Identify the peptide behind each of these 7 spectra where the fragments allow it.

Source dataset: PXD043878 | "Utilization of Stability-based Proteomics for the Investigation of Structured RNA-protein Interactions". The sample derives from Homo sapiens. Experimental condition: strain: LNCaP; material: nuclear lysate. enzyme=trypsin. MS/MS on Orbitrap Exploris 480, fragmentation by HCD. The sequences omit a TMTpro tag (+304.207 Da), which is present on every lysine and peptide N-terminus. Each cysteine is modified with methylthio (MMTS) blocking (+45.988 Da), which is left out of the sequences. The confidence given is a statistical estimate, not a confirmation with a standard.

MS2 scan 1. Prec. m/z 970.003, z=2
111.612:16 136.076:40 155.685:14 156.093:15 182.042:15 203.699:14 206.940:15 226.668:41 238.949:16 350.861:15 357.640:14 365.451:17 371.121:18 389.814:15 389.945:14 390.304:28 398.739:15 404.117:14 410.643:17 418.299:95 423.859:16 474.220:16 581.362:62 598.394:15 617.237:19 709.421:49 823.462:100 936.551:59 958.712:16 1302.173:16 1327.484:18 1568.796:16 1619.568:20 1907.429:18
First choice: IYQNIQDGSLDLNAA (75%) / other (25%)
Peak labels: 823.462 -> b4; 418.299 -> b1; 581.362 -> b2; 936.551 -> b5; 709.421 -> b3; 136.076 -> imm. Y; 390.304 -> a1

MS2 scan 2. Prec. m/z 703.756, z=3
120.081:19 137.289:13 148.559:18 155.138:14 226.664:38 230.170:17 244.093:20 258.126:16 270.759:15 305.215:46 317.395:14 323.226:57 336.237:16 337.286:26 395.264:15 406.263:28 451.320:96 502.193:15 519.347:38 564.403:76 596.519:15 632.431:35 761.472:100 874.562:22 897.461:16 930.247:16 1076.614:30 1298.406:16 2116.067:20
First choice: TLLEISDLNELLK (99%)
Peak labels: 761.472 -> b4; 451.320 -> y1; 564.403 -> y2; 305.215 -> cleaved tag; 519.347 -> b2; 632.431 -> b3; 1076.614 -> b7; 406.263 -> b1; 874.562 -> b5; 244.093 -> int NE

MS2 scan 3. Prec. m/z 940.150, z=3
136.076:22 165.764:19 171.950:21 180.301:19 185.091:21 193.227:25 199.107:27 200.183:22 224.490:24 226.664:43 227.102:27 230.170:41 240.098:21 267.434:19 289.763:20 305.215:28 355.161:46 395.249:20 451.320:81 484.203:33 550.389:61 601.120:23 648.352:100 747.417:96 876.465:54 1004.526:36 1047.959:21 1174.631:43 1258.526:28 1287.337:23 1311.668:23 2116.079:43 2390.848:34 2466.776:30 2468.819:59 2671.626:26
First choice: DLDVEQLGIPEQEYSCVVK (90%)
Peak labels: 648.352 -> b3; 747.417 -> b4; 451.320 -> y1; 550.389 -> y2; 876.465 -> b5; 355.161 -> int PEQ; 1174.631 -> b8; 1004.526 -> b6; 484.203 -> int PEQE; 305.215 -> cleaved tag; 136.076 -> imm. Y

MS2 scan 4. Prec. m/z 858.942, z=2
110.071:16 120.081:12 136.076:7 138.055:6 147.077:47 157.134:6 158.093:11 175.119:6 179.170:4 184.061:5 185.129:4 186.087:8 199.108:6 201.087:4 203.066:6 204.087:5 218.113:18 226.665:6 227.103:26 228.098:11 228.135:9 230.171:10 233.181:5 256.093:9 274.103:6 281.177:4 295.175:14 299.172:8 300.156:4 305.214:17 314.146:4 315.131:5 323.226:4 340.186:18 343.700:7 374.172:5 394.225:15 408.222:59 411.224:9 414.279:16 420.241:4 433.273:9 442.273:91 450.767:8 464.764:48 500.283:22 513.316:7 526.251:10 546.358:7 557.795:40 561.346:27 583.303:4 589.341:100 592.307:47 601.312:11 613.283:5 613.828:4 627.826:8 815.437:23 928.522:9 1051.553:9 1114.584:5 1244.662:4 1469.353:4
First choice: HFPELADSAINAQ (99%)
Peak labels: 589.341 -> b2; 442.273 -> b1; 592.307 -> b8-H2O^2; 147.077 -> y1; 557.795 -> b7^2; 561.346 -> a2; 227.103 -> int PE; 815.437 -> b4; 500.283 -> b6^2; 340.186 -> int PEL; 218.113 -> y2; 305.214 -> cleaved tag; 110.071 -> imm. H; 414.279 -> a1; 120.081 -> imm. F; 601.312 -> b8^2; 158.093 -> int NA-CO; 526.251 -> int PELAD; 411.224 -> int PELA; 928.522 -> b5; 228.135 -> int IN; 256.093 -> int ADS-H2O; 627.826 -> b9-H2O^2; 299.172 -> int AIN; 186.087 -> int NA; 199.108 -> int PE-CO; 274.103 -> int ADS; 157.134 -> int LA-CO; 203.066 -> int DS; 613.283 -> int PELADS; 374.172 -> int FPE; 1114.584 -> b7; 315.131 -> y3-NH3; 300.156 -> int LAD; 201.087 -> y2-NH3; 314.146 -> y3-H2O; 185.129 -> int LA

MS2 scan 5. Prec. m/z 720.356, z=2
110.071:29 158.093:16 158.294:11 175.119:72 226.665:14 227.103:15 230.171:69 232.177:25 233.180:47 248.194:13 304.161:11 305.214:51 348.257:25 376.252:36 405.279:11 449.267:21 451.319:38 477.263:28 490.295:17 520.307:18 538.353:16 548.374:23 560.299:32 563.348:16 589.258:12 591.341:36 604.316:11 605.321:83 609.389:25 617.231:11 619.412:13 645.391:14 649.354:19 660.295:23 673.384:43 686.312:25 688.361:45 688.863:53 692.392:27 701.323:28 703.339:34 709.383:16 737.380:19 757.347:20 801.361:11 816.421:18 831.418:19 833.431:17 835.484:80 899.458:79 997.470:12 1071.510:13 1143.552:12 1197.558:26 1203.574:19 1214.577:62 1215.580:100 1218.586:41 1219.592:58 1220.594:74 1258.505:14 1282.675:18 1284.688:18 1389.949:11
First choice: GDM[+15.9949]LPNSTER (80%) / other (20%)
Peak labels: 899.458 -> y8-CH4SO; 175.119 -> y1; 688.863 -> precursor-CH4SO^2 13C; 305.214 -> cleaved tag; 688.361 -> precursor-CH4SO^2; 673.384 -> b4-CH4SO; 703.339 -> y6; 560.299 -> b3-CH4SO; 477.263 -> b2; 686.312 -> y6-NH3; 449.267 -> a2; 737.380 -> b4; 816.421 -> y7; 158.093 -> y1-NH3; 709.383 -> a4; 589.258 -> y5-NH3; 304.161 -> y2

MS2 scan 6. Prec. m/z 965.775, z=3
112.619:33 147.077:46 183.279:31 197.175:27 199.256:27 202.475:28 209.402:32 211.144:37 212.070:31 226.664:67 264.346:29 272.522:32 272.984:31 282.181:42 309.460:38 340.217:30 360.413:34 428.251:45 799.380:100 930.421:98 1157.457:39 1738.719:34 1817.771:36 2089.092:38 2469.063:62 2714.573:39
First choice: SYEDMIGEEVPSDQYYWAPLAQ (60%) / other (40%)
Peak labels: 799.380 -> b4; 930.421 -> b5; 147.077 -> y1; 428.251 -> y4; 282.181 -> int APL

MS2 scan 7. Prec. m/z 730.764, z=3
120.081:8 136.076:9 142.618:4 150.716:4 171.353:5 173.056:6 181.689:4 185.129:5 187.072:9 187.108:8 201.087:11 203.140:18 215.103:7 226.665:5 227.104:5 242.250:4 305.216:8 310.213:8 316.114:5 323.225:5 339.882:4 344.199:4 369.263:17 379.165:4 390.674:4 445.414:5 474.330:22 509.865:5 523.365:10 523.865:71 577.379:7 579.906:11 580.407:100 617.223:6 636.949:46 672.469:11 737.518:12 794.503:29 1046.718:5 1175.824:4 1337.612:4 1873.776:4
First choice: KPLVIIAEDVDGEAL (99%)
Peak labels: 580.407 -> b5^2; 523.865 -> b4^2; 636.949 -> b6^2; 794.503 -> b9^2; 474.330 -> b3^2; 203.140 -> y2; 369.263 -> b1^2; 737.518 -> b1; 672.469 -> b7^2; 201.087 -> int AE; 187.072 -> int GE; 305.216 -> cleaved tag; 187.108 -> int DV-CO; 310.213 -> int PLV; 215.103 -> int DV; 173.056 -> int DG; 316.114 -> int AED; 1046.718 -> b4; 185.129 -> y2-H2O